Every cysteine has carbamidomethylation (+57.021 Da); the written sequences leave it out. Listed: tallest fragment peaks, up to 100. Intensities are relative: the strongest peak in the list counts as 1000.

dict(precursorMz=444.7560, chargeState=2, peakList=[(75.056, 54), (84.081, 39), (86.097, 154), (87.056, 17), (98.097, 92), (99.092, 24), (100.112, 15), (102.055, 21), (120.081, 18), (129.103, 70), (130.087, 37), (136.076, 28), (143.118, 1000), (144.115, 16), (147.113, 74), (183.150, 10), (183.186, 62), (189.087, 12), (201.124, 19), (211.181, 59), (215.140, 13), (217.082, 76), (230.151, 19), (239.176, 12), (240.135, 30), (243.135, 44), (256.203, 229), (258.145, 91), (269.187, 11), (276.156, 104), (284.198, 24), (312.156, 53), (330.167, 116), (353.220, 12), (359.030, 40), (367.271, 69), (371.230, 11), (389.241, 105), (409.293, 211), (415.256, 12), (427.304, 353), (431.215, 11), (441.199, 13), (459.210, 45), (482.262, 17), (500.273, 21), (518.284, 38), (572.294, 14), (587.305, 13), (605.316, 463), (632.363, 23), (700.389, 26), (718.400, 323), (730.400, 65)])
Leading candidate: [Acetyl]-KLSEEIK
ID confidence: moderate
Alternative assignments: [Acetyl]-KLSEIEK (very low)
Peak annotations (top candidate): 84.081 = imm(K-NH3), 86.097 = imm(L/I), 102.055 = imm(E), 129.103 = y1-H2O, 130.087 = y1-NH3, 143.118 = a1, 147.113 = y1, 189.087 = internal-SE-CO, 201.124 = internal-LS, 215.140 = internal-EI-CO, 217.082 = internal-SE, 243.135 = internal-EI, 256.203 = a2, 284.198 = b2, 312.156 = internal-LSE-H2O, 330.167 = internal-LSE, 353.220 = b3-H2O, 371.230 = b3, 389.241 = y3, 459.210 = internal-LSEE, 482.262 = b4-H2O, 500.273 = b4, 518.284 = y4, 587.305 = y5-H2O, 605.316 = y5, 700.389 = y6-H2O, 718.400 = y6

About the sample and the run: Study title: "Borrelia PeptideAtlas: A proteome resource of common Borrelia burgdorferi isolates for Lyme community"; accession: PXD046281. Biological source: Borreliella burgdorferi. Recorded for this sample: run type: fraction series; strain: B31-5A4; extract: total proteome, high pH reversed-phase fractionation; fraction: fraction 9.